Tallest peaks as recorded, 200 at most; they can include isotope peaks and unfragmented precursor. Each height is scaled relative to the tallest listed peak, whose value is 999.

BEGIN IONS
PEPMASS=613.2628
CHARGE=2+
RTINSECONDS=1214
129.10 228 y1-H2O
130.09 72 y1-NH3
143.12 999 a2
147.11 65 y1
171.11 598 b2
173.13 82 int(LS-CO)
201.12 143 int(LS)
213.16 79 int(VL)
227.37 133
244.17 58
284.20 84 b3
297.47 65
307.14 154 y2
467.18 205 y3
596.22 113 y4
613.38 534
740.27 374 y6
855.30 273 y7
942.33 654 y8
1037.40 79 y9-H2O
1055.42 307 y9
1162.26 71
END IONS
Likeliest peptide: AVLSDGSEC[Carbamidomethyl]C[Carbamidomethyl]K
Probability: 0.99
Modified residues: carbamidomethylation on C9 and carbamidomethylation on C10
Mass error: -0.3 ppm
Intensity explained: 84%
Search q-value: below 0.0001
Protein match: Oncostatin-M-specific receptor subunit beta (OSMR, Q99650)
Position in protein: 678-688
Order not fixed by the main ion series: A1-V2, G6-S7

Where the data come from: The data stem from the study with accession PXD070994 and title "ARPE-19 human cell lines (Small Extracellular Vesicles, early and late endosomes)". Species: Homo sapiens. The proteins underwent trypsin digestion. Instrument | Q Exactive HF.